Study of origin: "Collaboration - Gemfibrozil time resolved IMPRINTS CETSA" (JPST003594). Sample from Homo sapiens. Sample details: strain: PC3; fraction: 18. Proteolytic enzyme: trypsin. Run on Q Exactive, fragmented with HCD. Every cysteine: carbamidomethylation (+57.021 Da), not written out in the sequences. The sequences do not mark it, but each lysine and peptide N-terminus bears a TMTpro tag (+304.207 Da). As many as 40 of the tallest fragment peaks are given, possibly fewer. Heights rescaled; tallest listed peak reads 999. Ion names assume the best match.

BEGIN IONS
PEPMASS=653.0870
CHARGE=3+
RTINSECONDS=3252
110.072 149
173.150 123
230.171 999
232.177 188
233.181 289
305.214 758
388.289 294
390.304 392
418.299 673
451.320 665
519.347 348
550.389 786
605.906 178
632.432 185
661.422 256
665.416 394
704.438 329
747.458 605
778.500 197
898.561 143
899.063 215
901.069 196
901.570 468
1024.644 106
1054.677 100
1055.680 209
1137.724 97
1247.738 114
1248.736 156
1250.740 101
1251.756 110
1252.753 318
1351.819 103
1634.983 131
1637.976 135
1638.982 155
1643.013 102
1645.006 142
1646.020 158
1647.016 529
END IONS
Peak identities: 550.389 -> y2; 305.214 -> intact tag; 418.299 -> b1; 451.320 -> y1; 747.458 -> b4; 665.416 -> y3; 390.304 -> a1; 519.347 -> b2; 704.438 -> b7++; 661.422 -> int LDK; 778.500 -> y4; 632.432 -> b3; 605.906 -> y5++
Call: LTLDKLDVK (0.99)
Modifications: only the fixed ones; Mass error: -2.5 ppm; Matched intensity: 50%; Protein: Phosphoglycerate kinase 1 (PGK1, P00558); Residues: 7-15; Protein's organism: Homo sapiens; Order not shown by the fragments: none